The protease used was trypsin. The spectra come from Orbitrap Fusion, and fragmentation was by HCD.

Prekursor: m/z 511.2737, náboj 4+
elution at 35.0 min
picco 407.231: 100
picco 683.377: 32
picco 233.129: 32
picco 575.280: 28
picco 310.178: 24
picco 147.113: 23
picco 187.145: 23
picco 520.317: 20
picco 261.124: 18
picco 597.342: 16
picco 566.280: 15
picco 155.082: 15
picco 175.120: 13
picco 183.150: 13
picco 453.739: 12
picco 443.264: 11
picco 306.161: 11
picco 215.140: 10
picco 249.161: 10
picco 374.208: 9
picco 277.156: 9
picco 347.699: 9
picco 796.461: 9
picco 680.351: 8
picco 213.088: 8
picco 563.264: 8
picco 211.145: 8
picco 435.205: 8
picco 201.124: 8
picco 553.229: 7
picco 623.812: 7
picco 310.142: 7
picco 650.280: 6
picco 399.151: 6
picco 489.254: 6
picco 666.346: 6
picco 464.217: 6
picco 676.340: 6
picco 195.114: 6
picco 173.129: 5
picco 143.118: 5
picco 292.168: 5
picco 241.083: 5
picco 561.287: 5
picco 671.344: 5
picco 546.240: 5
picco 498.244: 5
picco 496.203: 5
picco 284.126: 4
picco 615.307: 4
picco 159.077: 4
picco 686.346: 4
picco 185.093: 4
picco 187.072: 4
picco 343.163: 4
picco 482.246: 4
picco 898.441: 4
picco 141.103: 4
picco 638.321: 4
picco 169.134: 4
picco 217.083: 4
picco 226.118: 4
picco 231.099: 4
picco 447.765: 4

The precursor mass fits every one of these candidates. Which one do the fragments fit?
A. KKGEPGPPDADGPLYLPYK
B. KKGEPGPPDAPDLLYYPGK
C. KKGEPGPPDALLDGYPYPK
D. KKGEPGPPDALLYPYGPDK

Which one? A, KKGEPGPPDADGPLYLPYK. Number of matched b and y ions: 14 for A, 6 for B, 7 for C and 7 for D.

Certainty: very strong
Interpreted peaks: 147.113 y1, 310.178 y2, 407.231 y3, 520.317 y4, 683.377 y5, 796.461 y6, 443.264 b4, 597.342 b6, 347.699 b7++, 453.739 b9++, 489.254 b10++, 575.280 b12++, 623.812 b13++, 680.351 b14++, 292.168 y2-H2O, 666.346 y5-NH3, 566.280 b12-H2O++, 671.344 b14-H2O++, 155.082 internal PG, 159.077 internal GE-CO, 183.150 internal PL-CO, 185.093 internal PD-CO, 187.072 internal GE, 195.114 internal PP, 211.145 internal PL, 213.088 internal PD, 233.129 internal PY-CO, 249.161 internal LY-CO, 261.124 internal PY, 277.156 internal LY, 284.126 internal GEP, 310.142 internal PPD, 374.208 internal PLY, 399.151 internal PDAD, 464.217 internal PGPPD, 496.203 internal PPDAD, 553.229 internal PPDADG